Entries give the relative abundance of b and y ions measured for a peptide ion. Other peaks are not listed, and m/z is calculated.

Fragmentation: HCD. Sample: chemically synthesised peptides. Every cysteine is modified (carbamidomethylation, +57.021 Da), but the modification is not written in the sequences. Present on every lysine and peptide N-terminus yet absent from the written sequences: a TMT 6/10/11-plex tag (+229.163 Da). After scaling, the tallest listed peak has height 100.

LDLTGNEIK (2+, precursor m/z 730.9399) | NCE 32
(343.254 33) = b(1)
(376.276 60) = y(1)
(458.281 100) = b(2)
(489.360 33) = y(2)
(571.365 28) = b(3)
(618.402 10) = y(3)
(672.413 23) = b(4)
(729.434 9) = b(5)
(732.445 9) = y(4)
(789.467 33) = y(5)
(843.477 14) = b(6)
(890.514 34) = y(6)
(972.520 40) = b(7)
(1003.599 42) = y(7)
(1085.604 22) = b(8)
(1118.625 30) = y(8)

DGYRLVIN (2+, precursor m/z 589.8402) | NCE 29
(133.061 18) = y(1)
(246.145 17) = y(2)
(345.197 27) = b(1)
(361.195 29) = b(4)++
(402.219 5) = b(2)
(417.737 13) = b(5)++
(467.271 62) = b(6)++
(523.813 100) = b(7)++
(565.282 4) = b(3)
(834.467 19) = b(5)
(933.536 6) = b(6)
(1046.620 2) = b(7)

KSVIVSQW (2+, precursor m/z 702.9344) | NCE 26
(205.097 5) = y(1)
(333.156 7) = y(2)
(420.188 6) = y(3)
(443.810 27) = b(4)++
(493.344 50) = b(5)++
(519.256 3) = y(4)
(536.860 33) = b(6)++
(600.889 100) = b(7)++
(632.340 1) = y(5)
(674.460 3) = b(2)
(773.529 9) = b(3)
(886.613 21) = b(4)
(985.681 28) = b(5)
(1072.713 17) = b(6)
(1200.772 5) = b(7)